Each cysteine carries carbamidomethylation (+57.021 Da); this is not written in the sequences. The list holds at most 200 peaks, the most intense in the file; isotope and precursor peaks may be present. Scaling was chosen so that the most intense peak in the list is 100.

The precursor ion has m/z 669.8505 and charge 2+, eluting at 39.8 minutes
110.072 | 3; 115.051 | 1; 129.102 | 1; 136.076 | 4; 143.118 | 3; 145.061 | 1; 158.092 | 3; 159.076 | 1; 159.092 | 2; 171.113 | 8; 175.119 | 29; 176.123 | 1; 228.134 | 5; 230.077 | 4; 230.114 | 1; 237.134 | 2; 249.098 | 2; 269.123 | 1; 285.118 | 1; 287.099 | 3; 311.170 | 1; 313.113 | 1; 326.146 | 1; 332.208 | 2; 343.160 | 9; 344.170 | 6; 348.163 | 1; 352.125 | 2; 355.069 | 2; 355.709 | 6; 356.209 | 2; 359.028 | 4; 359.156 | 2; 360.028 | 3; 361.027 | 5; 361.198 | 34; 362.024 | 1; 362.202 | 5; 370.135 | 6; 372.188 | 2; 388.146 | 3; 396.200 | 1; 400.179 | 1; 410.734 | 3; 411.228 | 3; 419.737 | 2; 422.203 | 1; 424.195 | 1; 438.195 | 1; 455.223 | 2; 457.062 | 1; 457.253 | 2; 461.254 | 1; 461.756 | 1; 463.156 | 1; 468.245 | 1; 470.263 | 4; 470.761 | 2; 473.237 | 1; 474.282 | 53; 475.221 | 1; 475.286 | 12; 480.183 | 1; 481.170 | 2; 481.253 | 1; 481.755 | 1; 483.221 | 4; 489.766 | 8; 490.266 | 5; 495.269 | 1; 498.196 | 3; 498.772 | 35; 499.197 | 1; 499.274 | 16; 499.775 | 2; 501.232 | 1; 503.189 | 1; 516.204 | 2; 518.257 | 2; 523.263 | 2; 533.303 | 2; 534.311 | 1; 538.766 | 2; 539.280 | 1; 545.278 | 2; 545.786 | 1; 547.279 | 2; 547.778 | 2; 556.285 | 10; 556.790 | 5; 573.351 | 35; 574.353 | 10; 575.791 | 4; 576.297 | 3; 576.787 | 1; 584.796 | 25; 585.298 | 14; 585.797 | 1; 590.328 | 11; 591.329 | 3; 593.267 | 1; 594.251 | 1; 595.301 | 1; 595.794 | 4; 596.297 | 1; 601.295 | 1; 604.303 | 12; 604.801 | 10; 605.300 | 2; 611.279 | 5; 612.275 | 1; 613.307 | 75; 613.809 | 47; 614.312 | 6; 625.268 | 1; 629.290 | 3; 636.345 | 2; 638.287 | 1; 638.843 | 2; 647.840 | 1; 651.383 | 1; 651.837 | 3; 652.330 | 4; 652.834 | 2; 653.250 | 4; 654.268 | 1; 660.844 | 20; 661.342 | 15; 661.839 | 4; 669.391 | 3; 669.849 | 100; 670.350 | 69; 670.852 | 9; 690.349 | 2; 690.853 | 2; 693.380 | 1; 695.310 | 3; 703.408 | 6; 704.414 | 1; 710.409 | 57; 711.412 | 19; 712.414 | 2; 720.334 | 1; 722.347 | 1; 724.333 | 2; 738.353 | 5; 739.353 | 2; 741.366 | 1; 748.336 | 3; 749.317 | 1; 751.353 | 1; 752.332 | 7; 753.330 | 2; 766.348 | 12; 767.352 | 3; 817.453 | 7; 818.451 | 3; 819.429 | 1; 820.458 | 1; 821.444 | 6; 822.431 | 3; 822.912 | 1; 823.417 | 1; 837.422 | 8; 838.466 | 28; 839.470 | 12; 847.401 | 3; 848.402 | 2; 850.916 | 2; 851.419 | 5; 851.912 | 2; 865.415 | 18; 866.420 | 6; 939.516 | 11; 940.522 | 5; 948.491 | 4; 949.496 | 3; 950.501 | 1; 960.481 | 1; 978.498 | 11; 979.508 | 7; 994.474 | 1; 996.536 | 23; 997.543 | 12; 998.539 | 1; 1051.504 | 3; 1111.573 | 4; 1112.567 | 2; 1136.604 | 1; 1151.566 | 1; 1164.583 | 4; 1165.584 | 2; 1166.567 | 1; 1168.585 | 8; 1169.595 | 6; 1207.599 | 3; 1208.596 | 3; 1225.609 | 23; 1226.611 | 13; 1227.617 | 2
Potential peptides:
1) IGGDGTQHVLWR (secure, 99%)
Elemental formula: C59H91N19O17
Error: +1.8 ppm
Observed mass: 1337.686 Da
Stretches of unproven order: none
Marked peaks: 175.119 -> y1 | 361.198 -> y2 | 474.282 -> y3 | 573.351 -> y4 | 710.409 -> y5 | 838.466 -> y6 | 419.737 -> y6^2+ | 939.516 -> y7 | 470.263 -> y7^2+ | 996.536 -> y8 | 498.772 -> y8^2+ | 1111.573 -> y9 | 556.285 -> y9^2+ | 1168.585 -> y10 | 584.796 -> y10^2+ | 1225.609 -> y11 | 613.307 -> y11^2+ | 171.113 -> b2 | 228.134 -> b3 | 343.160 -> b4 | 400.179 -> b5 | 501.232 -> b6 | 629.290 -> b7 | 766.348 -> b8 | 865.415 -> b9 | 978.498 -> b10 | 1164.583 -> b11 | 158.092 -> y1-NH3 | 344.170 -> y2-NH3 | 457.253 -> y3-NH3 | 693.380 -> y5-NH3 | 821.444 -> y6-NH3 | 411.228 -> y6-NH3^2+ | 461.254 -> y7-H2O^2+ | 489.766 -> y8-H2O^2+ | 547.279 -> y9-H2O^2+ | 1151.566 -> y10-NH3 | 575.791 -> y10-H2O^2+ | 1207.599 -> y11-H2O | 604.303 -> y11-H2O^2+ | 483.221 -> b6-H2O | 611.279 -> b7-H2O | 748.336 -> b8-H2O | 749.317 -> b8-NH3 | 847.401 -> b9-H2O | 960.481 -> b10-H2O | 143.118 -> a2 | 372.188 -> a5 | 473.237 -> a6 | 601.295 -> a7 | 738.353 -> a8 | 837.422 -> a9 | 950.501 -> a10 | 660.844 -> p-H2O^2+ | 669.849 -> p^2+ | 115.051 -> int GG | 159.076 -> int GT | 230.077 -> int GGD | 230.114 -> int TQ | 237.134 -> int HV | 287.099 -> int GGDG | 424.195 -> int GTQH | 110.072 -> H immonium | 159.092 -> W immonium | 176.123 -> y1 13C | 362.202 -> y2 13C | 461.756 -> y7-H2O^2+ 13C | 470.761 -> y7^2+ 13C | 475.286 -> y3 13C | 490.266 -> y8-H2O^2+ 13C | 499.274 -> y8^2+ 13C | 499.775 -> y8^2+ 13C2 | 547.778 -> y9-H2O^2+ 13C | 556.790 -> y9^2+ 13C | 574.353 -> y4 13C | 576.297 -> y10-H2O^2+ 13C | 585.298 -> y10^2+ 13C | 585.797 -> y10^2+ 13C2 | 604.801 -> y11-H2O^2+ 13C | 605.300 -> y11-H2O^2+ 13C2 | 613.809 -> y11^2+ 13C | 614.312 -> y11^2+ 13C2 | 661.342 -> p-H2O^2+ 13C | 661.839 -> p-H2O^2+ 13C2 | 670.350 -> p^2+ 13C | 670.852 -> p^2+ 13C2 | 711.412 -> y5 13C | 712.414 -> y5 13C2 | 739.353 -> a8 13C | 767.352 -> b8 13C | 839.470 -> y6 13C | 848.402 -> b9-H2O 13C | 866.420 -> b9 13C | 940.522 -> y7 13C | 979.508 -> b10 13C | 997.543 -> y8 13C | 998.539 -> y8 13C2 | 1112.567 -> y9 13C | 1165.584 -> b11 13C | 1169.595 -> y10 13C | 1208.596 -> y11-H2O 13C | 1226.611 -> y11 13C | 1227.617 -> y11 13C2

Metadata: The sample was obtained from Homo sapiens. How were the ions fragmented? By HCD.